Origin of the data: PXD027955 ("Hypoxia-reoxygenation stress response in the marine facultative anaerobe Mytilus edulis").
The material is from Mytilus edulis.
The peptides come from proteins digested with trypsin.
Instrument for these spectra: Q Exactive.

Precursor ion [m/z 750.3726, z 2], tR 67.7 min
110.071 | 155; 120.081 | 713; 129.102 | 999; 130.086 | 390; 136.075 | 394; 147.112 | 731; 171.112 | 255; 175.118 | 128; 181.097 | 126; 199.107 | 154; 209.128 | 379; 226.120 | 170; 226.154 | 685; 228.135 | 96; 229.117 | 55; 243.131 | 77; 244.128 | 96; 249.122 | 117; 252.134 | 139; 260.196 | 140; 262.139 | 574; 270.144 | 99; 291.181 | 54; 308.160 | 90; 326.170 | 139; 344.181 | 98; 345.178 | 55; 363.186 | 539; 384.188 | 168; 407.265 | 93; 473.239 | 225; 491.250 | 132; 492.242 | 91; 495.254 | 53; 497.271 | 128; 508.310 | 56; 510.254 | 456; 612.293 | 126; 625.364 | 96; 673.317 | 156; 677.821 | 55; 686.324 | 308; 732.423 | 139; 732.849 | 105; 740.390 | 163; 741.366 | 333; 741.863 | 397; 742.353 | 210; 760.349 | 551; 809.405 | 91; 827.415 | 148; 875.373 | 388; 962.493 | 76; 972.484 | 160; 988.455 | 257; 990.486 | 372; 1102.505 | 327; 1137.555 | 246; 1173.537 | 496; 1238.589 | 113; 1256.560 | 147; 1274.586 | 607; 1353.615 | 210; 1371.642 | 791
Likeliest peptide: KPTANLDSYFTDK 99%
PTMs: none
Elemental formula: C67H102N16O23
Theoretical neutral mass: 1498.7304 Da
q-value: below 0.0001
Observed mass: 1498.731 Da
Residues the ladder does not order: none
Fragment annotation: 120.081 = imm(F), 129.102 = y1-H2O, 130.086 = y1-NH3, 136.075 = imm(Y), 147.112 = y1, 171.112 = internal-PT-CO, 181.097 = internal-PT-H2O, 199.107 = internal-PT, 209.128 = b2-NH3, 226.154 = b2, 228.135 = internal-NL, 229.117 = internal-LD, 244.128 = y2-H2O, 249.122 = internal-FT, 252.134 = internal-PTA-H2O, 262.139 = y2, 270.144 = internal-PTA, 345.178 = y3-H2O, 363.186 = y3, 384.188 = internal-PTAN, 492.242 = y4-H2O, 495.254 = b5-NH3, 497.271 = internal-PTANL, 510.254 = y4, 612.293 = internal-PTANLD, 625.364 = b6, 673.317 = y5, 686.324 = y12 2+, 740.390 = b7, 741.366 = prec-H2O 2+, 741.863 = prec-NH3 2+, 760.349 = y6, 809.405 = b8-H2O, 875.373 = y7, 962.493 = a9, 972.484 = b9-H2O, 988.455 = y8, 990.486 = b9, 1102.505 = y9, 1137.555 = b10, 1173.537 = y10, 1274.586 = y11, 1353.615 = b12, 1371.642 = y12